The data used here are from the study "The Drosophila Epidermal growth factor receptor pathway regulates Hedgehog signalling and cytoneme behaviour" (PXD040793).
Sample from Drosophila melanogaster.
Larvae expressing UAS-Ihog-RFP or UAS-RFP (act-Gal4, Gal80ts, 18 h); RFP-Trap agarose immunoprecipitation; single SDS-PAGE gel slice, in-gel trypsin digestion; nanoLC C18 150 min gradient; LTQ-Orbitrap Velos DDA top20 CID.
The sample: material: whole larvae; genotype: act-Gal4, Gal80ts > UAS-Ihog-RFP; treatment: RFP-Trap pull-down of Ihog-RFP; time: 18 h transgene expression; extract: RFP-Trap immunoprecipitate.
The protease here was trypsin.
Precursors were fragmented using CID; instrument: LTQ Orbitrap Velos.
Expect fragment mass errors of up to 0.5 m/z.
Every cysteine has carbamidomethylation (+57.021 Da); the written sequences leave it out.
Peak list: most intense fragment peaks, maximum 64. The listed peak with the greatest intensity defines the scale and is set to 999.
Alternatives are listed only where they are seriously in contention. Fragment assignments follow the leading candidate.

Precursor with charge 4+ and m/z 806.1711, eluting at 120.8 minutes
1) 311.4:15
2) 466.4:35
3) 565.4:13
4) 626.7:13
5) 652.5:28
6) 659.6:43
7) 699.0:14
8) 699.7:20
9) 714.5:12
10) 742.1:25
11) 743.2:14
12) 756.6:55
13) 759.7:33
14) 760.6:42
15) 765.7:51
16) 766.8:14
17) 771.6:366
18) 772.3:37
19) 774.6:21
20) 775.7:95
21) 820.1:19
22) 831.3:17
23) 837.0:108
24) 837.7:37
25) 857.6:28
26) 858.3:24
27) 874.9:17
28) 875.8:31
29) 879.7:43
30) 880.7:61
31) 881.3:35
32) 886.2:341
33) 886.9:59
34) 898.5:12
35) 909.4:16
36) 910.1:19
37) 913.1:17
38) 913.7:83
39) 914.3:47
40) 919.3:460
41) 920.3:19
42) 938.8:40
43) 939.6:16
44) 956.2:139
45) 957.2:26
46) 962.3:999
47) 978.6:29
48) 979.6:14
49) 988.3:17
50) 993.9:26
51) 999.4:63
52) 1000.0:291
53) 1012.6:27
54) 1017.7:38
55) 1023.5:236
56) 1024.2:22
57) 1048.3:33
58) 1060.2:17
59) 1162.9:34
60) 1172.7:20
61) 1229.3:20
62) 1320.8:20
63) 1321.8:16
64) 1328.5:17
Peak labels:
y4 466.4
y6 652.5
y12++ 659.6
y7 765.7
y7 M+1 766.8
y21+++ 775.7
y23+++ 837.0
y8 879.7
b9-H2O 880.7
y24+++ 886.2
y25+++ 919.3
y18++ 1012.6
y28+++ 1023.5
y19++ 1048.3
y21++ 1162.9
Proposed peptide: GPAIEVFALTQAFKDDSNPNKVNLSVGAYR [confident, 99%]
Formula: C144H225N39O45
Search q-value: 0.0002
Taxon: Drosophila melanogaster
Observed mass: 3220.655 Da
Order not fixed by the main ion series: G1-P2, A3-E5, A8-L9, T10-Q11, F13-N18, P19-V22, S25-V26, G27-R30